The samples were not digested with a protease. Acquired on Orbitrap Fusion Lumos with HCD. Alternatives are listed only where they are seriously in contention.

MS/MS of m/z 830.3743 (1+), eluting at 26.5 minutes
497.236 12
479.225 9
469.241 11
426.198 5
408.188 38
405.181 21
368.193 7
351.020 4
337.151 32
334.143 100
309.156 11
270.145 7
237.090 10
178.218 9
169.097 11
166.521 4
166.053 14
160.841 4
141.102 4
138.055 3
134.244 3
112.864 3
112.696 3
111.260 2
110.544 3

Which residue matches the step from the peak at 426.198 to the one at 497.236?
The difference is 71.038, which corresponds to alanine (A), residue mass 71.037.

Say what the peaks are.
y1 +M(+15.99) (166.053), y2 +A (237.090), y3 +P (334.143), y4 +A (405.181), b5 (426.198), b6 +A (497.236), y3-CH4SO (270.145), b4-H2O (337.151), b5-H2O (408.188), b6-H2O (479.225), a6 (469.241), internal AP-CO (141.102), internal AP (169.097), internal PGAAA (368.193)

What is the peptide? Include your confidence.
{"EPGAAAPAM(+15.99)": "high, 99%"}